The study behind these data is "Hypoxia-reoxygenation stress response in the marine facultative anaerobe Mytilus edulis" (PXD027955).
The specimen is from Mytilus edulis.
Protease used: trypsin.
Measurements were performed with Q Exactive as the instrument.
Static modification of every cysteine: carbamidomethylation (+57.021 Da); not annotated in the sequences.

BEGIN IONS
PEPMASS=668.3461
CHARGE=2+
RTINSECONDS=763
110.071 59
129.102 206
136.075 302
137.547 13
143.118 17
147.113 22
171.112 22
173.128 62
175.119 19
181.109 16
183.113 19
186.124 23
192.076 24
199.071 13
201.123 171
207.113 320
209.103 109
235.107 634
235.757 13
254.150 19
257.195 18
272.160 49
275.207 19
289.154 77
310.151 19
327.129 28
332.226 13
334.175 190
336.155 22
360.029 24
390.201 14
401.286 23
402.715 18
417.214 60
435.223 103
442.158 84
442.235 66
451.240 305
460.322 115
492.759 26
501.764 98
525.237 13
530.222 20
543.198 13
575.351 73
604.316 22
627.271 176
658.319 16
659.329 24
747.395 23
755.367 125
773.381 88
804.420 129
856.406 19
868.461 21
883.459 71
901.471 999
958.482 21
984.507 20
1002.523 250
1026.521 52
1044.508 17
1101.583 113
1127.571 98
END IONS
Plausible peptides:
1) YAVTPGGDDGKKK - very high, 99%
Share of listed intensity explained: 80%
Bond coverage: 9 of 12
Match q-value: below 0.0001
Precursor neutral mass: 1334.678 Da
Assigned peaks:
mz,ion
901.471,y9
235.107,b2
207.113,a2
451.240,y9²⁺
136.075,imm(Y)
1002.523,y10
129.102,y1-H2O
334.175,b3
201.123,int. VT
804.420,y8
460.322,y4
1101.583,y11
435.223,b4
501.764,y10²⁺
442.158,int. PGGDD
575.351,y5
883.459,y9-H2O
442.235,y9-H2O²⁺
173.128,int. VT-CO
417.214,b4-H2O
272.160,int. AVT
327.129,int. PGGD
492.759,y10-H2O²⁺
186.124,int. GK
747.395,y7
171.112,int. AV
147.113,y1
984.507,y10-H2O
183.113,int. VT-H2O
275.207,y2
254.150,int. AVT-H2O
257.195,y2-H2O
402.715,y8²⁺
143.118,int. AV-CO